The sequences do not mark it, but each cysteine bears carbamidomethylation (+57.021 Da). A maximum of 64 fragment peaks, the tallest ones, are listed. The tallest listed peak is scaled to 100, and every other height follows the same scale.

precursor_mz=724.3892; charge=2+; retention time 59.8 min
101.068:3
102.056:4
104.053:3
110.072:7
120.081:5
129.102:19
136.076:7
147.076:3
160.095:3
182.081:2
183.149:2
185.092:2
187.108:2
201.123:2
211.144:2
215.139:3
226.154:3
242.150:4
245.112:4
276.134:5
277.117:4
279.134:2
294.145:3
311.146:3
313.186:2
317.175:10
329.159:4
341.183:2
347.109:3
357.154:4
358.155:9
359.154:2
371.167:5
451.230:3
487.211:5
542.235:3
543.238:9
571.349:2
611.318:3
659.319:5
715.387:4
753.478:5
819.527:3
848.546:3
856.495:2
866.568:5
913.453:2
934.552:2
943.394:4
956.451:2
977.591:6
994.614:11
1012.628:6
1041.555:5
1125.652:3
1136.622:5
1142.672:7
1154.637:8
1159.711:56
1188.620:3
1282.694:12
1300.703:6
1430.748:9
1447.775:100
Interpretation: [Acetyl]-MDPKDRKKIQF, 99%
Mods: acetylation on the N-terminus
Chemical formula: C64H106N18O18S
Calculated mass: 1446.7653 Da
Error: -1.0 ppm
Explained intensity: 53%
Cleavages seen: 7 of 10
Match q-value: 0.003
Protein match: Protein phosphatase 1 regulatory subunit 1B (Ppp1r1b, Q60829)
Position in protein: 1-11
Neutral mass: 1446.764 Da
Order taken from the database: M1-D2, P3-K4, R6-K7
Annotation:
104.053	imm. M
120.081	imm. F
276.134	y2-H2O
277.117	y2-NH3
294.145	y2
341.183	DPK internal
571.349	y9-H2O^2
715.387	precursor-H2O^2
753.478	PKDRKK internal
819.527	y6
913.453	b7
934.552	y7
1041.555	b8
1136.622	b9-H2O
1142.672	y9-NH3
1154.637	b9
1159.711	y9
1282.694	b10
1447.775	precursor

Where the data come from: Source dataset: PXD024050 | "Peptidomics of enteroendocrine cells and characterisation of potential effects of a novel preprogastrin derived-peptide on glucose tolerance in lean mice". The sample derives from Mus musculus. These are peptides measured without any protease digest. Mass spectrometer: Q Exactive.